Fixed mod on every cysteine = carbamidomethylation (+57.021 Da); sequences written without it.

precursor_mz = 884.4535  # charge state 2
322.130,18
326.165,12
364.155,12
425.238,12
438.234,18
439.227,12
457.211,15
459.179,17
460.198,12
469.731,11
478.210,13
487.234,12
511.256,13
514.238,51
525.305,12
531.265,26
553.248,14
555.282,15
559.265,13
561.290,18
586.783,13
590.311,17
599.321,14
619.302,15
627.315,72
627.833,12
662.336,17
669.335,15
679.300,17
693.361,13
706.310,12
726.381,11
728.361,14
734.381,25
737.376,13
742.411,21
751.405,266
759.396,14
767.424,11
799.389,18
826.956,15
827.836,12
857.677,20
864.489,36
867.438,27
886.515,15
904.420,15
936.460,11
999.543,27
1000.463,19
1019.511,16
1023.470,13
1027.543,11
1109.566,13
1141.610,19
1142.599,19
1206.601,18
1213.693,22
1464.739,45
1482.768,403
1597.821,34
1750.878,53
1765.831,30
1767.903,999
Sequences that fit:
1. GLDPMLNYIPEHIQK, probability 0.99
Modifications: none; Elemental formula: C80H126N20O23S; Matched intensity: 74%; Bond coverage: 9 of 14; Observed mass: 1766.892 Da
Marked peaks:
- internal LDPM, 457.211
- b5, 514.238
- y4, 525.305
- a6, 599.321
- b6, 627.315
- y10 2+, 627.833
- y11 2+, 693.361
- y6-NH3, 734.381
- y6, 751.405
- y13 2+, 799.389
- y7, 864.489
- b8, 904.420
- b9-NH3, 1000.463
- y8, 1027.543
- y9, 1141.610
- y12-H2O, 1464.739
- y12, 1482.768
- y13, 1597.821
- p, 1767.903

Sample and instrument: Digestion was done with trypsin.